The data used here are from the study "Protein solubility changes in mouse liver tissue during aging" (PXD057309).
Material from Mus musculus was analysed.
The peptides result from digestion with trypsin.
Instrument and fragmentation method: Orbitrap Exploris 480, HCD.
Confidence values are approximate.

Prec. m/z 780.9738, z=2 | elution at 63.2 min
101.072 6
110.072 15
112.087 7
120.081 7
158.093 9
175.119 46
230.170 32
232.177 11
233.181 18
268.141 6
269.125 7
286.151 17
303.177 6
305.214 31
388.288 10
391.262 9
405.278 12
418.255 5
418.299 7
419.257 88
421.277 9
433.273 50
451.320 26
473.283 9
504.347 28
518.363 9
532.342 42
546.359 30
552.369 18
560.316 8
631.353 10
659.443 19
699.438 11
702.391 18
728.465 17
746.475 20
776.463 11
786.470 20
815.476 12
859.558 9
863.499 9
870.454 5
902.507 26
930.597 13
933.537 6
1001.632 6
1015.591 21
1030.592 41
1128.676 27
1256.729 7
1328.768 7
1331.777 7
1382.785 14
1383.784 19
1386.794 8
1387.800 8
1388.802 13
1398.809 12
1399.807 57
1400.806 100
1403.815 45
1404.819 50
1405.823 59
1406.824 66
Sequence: [TMTpro]-QLLSLAASGLQR (prob. 99%)
Formula: C62[13C]7H122N18[15N]2O20; Theoretical neutral mass: 1559.9320 Da; Measured neutral mass: 1559.933 Da; Stretches of unproven order: G9-L10
Peak labels: 101.072 (imm(Q)), 112.087 (imm(R-NH3)), 158.093 (y1-NH3+), 175.119 (y1+), 286.151 (y2-NH3+), 303.177 (y2+), 305.214 (tag ion), 405.278 (a1+), 433.273 (b1+), 473.283 (y4+), 518.363 (a2+), 546.359 (b2+), 560.316 (y5+), 631.353 (y6+), 659.443 (b3+), 702.391 (y7+), 728.465 (b4-H2O+), 746.475 (b4+), 815.476 (y8+), 859.558 (b5+), 902.507 (y9+), 930.597 (b6+), 1001.632 (b7+), 1015.591 (y10+), 1128.676 (y11+)
Likely also present: [TMTpro]-NLPFSFTK[TMTpro] [z=2] - 451.320 (y1+), 532.342 (b2+), 552.369 (y2+), 699.438 (y3+), 776.463 (b4+), 786.470 (y4+), 863.499 (b5+), 933.537 (y5+), 1030.592 (y6+)